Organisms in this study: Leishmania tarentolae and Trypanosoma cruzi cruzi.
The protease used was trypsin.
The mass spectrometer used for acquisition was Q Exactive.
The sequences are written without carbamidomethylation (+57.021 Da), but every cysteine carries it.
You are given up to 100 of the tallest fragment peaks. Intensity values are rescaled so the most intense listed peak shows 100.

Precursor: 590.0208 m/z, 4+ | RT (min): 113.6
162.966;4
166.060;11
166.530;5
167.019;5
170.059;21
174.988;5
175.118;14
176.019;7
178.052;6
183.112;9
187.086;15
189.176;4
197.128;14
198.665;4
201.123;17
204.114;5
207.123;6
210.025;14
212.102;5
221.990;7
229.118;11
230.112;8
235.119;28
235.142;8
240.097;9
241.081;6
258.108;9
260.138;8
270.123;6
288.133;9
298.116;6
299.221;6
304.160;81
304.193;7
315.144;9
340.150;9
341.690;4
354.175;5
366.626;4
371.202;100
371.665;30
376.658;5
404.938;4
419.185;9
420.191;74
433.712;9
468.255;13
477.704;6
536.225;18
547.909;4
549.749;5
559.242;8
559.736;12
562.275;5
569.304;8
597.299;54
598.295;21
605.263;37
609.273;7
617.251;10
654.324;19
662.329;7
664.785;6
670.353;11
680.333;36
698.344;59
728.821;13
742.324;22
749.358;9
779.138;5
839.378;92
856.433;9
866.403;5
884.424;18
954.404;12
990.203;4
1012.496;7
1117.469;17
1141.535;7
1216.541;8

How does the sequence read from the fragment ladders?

The precursor has m/z 590.0208 and charge 4+, which gives a neutral mass of 2356.054 Da.

y ladder from the C-terminus, baseline water + proton = 19.018:
y1 175.118: +156.100 = R
y2 304.160: +129.042 = E
y3 419.185: +115.025 = D
y4 605.263: +186.078 = W
y5 742.324: +137.061 = H
y6 839.378: +97.054 = P
y7 954.404: +115.026 = D
y8 1117.469: +163.065 = Y
y9 1216.541: +99.072 = V
What is left from the last y ion to MH+: 1140.52 = a stretch of undetermined residues

b ions in order from the N-terminus, measured from a proton (1.007):
b? 371.202: +370.195 = a stretch of undetermined residues
b? 468.255: +97.053 = P
b? 597.299: +129.044 = E
b? 698.344: +101.045 = T
b? 884.424: +186.080 = W
b? 1141.535: +257.111 = possibly A + W, or E + Q (order not shown)

Together the steps give [370.195]PETW[257.111]VYDPHWDER, with each open stretch written as its mass.

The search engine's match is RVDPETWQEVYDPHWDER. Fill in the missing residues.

RVD accounts for the 370.195 gap (calc. 370.196).
QE accounts for the 257.111 gap (calc. 257.101).
The peptide's calculated mass is 2356.051 Da.

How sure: 0.99
Matched peaks: 175.118 y1 | 201.123 internal EV-CO | 207.123 internal PH-CO | 229.118 internal EV | 230.112 internal QE-CO | 235.119 internal PH | 240.097 internal QE-H2O | 258.108 internal QE | 260.138 internal TW-CO | 270.123 internal TW-H2O | 288.133 internal TW | 304.160 y2 | 315.144 internal WQ | 354.175 b3-NH3 | 371.202 b3 | 371.665 y5²⁺ | 419.185 y3 | 420.191 y6²⁺ | 433.712 b7-H2O²⁺ | 468.255 b4 | 477.704 y7²⁺ | 536.225 internal DPHW | 559.242 y8²⁺ | 569.304 a5 | 597.299 b5 | 605.263 y4 | 664.785 y10-NH3²⁺ | 670.353 a6 | 680.333 b6-H2O | 698.344 b6 | 742.324 y5 | 839.378 y6 | 856.433 a7 | 866.403 b7-H2O | 884.424 b7 | 954.404 y7 | 1117.469 y8 | 1141.535 b9 | 1216.541 y9